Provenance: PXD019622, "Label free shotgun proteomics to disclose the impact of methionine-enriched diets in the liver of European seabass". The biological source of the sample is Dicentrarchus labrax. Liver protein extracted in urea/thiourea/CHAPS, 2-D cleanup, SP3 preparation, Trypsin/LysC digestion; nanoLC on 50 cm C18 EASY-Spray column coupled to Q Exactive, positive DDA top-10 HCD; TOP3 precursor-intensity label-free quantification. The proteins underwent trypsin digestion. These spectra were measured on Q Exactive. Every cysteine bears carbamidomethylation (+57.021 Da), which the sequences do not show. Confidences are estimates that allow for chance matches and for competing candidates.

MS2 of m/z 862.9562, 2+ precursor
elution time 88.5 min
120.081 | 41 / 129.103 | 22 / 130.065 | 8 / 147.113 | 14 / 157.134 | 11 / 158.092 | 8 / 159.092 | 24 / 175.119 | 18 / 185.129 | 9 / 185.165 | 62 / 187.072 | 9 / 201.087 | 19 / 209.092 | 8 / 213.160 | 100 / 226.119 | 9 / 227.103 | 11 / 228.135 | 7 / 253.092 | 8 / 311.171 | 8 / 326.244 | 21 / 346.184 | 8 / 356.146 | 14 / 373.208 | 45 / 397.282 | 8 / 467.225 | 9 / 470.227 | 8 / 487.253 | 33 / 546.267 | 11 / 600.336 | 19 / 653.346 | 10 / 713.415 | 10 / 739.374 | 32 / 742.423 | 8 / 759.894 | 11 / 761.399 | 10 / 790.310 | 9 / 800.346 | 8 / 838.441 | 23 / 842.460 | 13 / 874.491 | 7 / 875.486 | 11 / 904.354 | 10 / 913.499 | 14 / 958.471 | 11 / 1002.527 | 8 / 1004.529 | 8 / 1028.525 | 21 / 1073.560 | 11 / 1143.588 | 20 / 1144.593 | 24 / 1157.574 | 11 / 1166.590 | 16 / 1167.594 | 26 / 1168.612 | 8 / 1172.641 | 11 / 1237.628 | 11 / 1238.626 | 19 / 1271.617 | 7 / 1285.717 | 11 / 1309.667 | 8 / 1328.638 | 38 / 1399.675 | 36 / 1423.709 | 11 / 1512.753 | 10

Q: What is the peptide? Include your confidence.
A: VLIAGNEDAEILNPEK
Match probability: 0.99

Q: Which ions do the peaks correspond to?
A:
129.10 → y1-H2O
147.11 → y1
157.13 → IA-CO internal
185.13 → IA internal
185.17 → a2
187.07 → DA internal
201.09 → AE internal
209.09 → PE-H2O internal
213.16 → b2
227.10 → PE internal
228.14 → LN internal
326.24 → b3
373.21 → y3
397.28 → b4
470.23 → y4-NH3
487.25 → y4
600.34 → y5
713.42 → y6
842.46 → y7
913.50 → y8
1028.53 → y9
1157.57 → y10
1271.62 → y11
1328.64 → y12
1399.68 → y13
1512.75 → y14

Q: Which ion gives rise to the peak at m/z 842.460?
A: The peak at m/z 842.460 comes from y7, that is, the last 7 residues (EILNPEK), charge 1+.

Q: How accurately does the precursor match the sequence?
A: Theoretical m/z 862.9569; mass error -0.8 ppm.